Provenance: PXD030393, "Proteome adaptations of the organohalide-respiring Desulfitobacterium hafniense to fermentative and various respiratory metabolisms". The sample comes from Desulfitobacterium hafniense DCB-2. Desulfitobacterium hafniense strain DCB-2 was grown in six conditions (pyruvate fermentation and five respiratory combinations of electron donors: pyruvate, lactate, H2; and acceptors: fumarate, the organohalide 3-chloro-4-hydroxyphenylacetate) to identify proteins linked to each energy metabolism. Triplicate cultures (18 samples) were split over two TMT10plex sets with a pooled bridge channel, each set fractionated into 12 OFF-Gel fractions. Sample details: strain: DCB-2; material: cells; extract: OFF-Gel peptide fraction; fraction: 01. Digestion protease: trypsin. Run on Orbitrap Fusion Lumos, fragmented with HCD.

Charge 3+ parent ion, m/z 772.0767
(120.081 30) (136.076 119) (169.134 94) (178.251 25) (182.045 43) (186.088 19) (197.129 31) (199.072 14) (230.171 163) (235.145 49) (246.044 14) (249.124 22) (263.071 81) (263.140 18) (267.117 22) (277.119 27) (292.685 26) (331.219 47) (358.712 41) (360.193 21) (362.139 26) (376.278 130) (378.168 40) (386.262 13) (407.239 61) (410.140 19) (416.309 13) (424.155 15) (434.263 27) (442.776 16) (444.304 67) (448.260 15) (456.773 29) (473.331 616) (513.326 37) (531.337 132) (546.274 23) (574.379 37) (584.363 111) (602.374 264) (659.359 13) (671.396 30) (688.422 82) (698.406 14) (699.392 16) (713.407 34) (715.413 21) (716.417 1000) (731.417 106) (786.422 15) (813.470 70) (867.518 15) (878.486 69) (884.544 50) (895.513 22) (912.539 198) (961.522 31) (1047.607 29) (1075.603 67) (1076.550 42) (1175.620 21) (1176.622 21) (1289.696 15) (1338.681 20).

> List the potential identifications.
(tmt)-TLSANPVYVDM(ox)FEEPK(tmt)
Confidence: 0.99

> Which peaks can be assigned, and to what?
- 376.278: y1
- 473.331: y2
- 731.417: y4
- 878.486: y5
- 331.219: b1
- 444.304: b2
- 531.337: b3
- 602.374: b4
- 716.417: b5
- 813.470: b6
- 912.539: b7
- 1075.603: b8
- 1289.696: b10
- 292.685: y3-H2O²⁺
- 713.407: y4-H2O
- 961.522: y6-CH4SO
- 1076.550: y7-CH4SO
- 1175.620: y8-CH4SO
- 1338.681: y9-CH4SO
- 513.326: b3-H2O
- 584.363: b4-H2O
- 698.406: b5-H2O
- 699.392: b5-NH3
- 895.513: b7-NH3
- 416.309: a2
- 574.379: a4
- 688.422: a5
- 884.544: a7
- 1047.607: a8
- 169.134: internal PV-CO
- 186.088: internal AN
- 197.129: internal PV
- 235.145: internal VY-CO
- 249.124: internal FE-CO
- 263.071: internal DM(ox)
- 263.140: internal VY
- 277.119: internal FE
- 360.193: internal PVY
- 362.139: internal VDM(ox)
- 378.168: internal YVD
- 410.140: internal DM(ox)F
- 424.155: internal M(ox)FE
- 120.081: imm(F)
- 136.076: imm(Y)
- 230.171: whole tag
- 1176.622: y8-CH4SO iso1

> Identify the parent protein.
Coenzyme A biosynthesis bifunctional protein CoaBC (coaBC, B8FSC0), residues 53 to 68.